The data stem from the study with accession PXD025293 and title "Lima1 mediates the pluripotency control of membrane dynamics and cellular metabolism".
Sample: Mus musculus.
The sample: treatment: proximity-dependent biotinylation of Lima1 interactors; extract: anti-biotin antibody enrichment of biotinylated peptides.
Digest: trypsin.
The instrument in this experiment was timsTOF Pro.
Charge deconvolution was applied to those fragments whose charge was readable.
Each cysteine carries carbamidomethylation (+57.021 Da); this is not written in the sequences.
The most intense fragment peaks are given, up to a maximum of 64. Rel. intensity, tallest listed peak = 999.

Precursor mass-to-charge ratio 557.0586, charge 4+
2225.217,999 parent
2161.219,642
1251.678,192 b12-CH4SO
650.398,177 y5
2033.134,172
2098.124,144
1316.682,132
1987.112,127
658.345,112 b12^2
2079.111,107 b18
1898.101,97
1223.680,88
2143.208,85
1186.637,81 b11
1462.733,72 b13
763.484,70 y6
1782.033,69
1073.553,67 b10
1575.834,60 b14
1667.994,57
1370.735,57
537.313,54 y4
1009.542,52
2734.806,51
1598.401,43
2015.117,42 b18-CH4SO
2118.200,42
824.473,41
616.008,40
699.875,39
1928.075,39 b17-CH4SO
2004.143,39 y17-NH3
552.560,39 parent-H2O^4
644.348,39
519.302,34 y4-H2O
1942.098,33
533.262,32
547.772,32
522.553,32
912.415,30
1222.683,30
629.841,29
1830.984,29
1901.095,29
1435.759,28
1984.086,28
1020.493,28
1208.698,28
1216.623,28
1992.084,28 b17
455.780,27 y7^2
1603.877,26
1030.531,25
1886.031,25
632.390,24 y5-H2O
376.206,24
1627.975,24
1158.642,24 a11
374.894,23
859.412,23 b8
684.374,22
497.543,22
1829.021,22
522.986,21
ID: GM(+15.99)SGRPTRTLIEFLLRFSK 0.99
Chemical formula: C99H165N29O27S
Theoretical neutral mass: 2224.2150 Da
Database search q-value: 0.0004
Source protein: Cytosol aminopeptidase (Lap3, Q9CPY7)
Organism: Mus musculus
Observed mass: 2224.205 Da